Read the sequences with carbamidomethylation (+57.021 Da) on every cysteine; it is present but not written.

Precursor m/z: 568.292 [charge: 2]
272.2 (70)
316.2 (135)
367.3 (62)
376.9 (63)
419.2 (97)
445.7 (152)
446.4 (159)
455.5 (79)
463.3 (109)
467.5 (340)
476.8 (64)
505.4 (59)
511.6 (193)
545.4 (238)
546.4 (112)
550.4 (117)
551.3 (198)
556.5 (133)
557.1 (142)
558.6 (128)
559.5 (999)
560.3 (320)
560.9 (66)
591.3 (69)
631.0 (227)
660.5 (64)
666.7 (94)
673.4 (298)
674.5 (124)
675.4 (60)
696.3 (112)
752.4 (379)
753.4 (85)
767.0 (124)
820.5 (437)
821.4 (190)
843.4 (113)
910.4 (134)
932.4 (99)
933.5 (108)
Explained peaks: 316.2 is b3 | 463.3 is b4 | 467.5 is y8 2+ | 545.4 is y5 | 546.4 is y5 iso1 | 559.5 is prec-H2O 2+ | 560.3 is prec-NH3 2+ | 591.3 is b5 | 673.4 is y6 | 674.5 is y6 iso1 | 820.5 is y7 | 821.4 is y7 iso1 | 932.4 is b8 | 933.5 is y8
Rank 1: SDIFQNNLGK (99%)
PTMs: none | Calculated monoisotopic mass: 1134.5669 Da | Matched intensity: 53% | Cleavages seen: 5 of 9 | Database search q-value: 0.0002 | Precursor neutral mass: 1134.569 Da | Residues the ladder does not order: S1-D2, N6-L8, G9-K10

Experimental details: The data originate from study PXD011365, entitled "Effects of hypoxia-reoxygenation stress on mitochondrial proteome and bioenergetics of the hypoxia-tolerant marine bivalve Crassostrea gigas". The specimen is from Magallana gigas. The sample: material: gill mitochondria; extract: phosphoprotein-enriched mitochondrial proteins. The proteins were cleaved with trypsin. MS2 resolution: low (0.5 m/z tolerance).